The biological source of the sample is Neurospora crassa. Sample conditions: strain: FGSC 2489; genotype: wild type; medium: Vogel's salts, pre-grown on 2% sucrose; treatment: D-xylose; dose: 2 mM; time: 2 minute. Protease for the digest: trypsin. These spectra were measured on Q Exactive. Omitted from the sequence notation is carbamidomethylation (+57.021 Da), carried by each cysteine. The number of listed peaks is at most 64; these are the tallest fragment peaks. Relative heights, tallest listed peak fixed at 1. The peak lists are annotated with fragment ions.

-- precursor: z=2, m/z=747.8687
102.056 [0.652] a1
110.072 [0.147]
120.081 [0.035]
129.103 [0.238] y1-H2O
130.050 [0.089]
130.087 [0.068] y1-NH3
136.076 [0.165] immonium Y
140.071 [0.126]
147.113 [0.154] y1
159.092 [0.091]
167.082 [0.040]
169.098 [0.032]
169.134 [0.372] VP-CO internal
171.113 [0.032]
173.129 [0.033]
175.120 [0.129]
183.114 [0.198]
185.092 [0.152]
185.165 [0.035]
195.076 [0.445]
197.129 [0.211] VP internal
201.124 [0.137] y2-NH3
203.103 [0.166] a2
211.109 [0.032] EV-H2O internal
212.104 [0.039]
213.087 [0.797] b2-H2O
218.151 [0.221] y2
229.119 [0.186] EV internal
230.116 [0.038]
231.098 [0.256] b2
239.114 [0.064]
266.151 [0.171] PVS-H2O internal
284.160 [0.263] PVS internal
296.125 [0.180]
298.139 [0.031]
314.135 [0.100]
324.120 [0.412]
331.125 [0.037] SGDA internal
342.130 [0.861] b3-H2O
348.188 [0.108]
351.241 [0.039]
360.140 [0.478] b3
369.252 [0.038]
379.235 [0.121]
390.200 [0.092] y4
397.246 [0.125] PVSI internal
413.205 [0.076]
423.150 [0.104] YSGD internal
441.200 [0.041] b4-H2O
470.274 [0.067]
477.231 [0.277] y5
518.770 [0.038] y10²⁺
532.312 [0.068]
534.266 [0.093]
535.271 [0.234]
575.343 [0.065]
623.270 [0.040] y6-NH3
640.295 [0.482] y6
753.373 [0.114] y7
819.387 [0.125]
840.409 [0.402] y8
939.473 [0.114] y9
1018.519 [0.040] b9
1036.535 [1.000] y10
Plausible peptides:
1. ETEVPVSIYSGDAK	99%
Mods: none
Formula: C65H103N15O25
Calculated mass: 1493.7250 Da
Precursor mass error: -1.4 ppm
Intensity explained: 71%
Cleavages seen: 11 of 13
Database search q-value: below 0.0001
Protein match: Short-chain dehydrogenase/reductase SDR (NCU03893, Q7RZD4)
Protein positions: 50-63
Taxon: Neurospora crassa
Precursor neutral mass: 1493.723 Da
Stretches of unproven order: E1-T2, G11-D12